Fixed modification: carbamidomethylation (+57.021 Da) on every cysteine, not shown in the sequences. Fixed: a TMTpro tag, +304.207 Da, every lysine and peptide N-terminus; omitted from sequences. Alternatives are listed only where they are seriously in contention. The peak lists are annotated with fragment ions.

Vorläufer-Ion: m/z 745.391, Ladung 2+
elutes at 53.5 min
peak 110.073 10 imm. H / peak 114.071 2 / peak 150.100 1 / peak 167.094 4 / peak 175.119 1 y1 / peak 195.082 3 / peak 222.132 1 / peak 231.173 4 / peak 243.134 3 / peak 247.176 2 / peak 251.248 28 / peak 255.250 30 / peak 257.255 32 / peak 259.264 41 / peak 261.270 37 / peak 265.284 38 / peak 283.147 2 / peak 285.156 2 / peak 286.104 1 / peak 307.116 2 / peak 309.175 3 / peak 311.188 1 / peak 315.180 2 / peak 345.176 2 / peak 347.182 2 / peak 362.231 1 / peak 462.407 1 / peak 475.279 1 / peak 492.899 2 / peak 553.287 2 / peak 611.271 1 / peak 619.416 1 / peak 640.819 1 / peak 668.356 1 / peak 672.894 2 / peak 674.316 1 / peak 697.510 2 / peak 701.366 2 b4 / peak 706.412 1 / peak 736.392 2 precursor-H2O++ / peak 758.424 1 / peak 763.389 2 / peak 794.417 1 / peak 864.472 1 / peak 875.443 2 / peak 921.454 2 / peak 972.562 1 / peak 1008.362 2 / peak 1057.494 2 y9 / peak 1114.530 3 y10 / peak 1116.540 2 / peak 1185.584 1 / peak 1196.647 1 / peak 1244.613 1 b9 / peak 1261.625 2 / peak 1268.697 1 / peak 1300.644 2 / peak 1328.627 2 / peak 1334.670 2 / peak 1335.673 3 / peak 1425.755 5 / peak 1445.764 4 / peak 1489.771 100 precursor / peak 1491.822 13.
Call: AGHMATLEEAR - 0.90
Molecular formula: C56[13C]7H105N17[15N]2O20S; Share of listed intensity explained: 28%; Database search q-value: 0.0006; Observed mass: 1488.767 Da

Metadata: Sample organism: Cricetulus griseus. Sample conditions: run type: fraction series; strain: CHO-K1 GS; material: cells; extract: tryptic peptides, high pH reversed-phase fraction; fraction: fraction 2. Cleaved with trypsin. Instrument used: timsTOF Pro.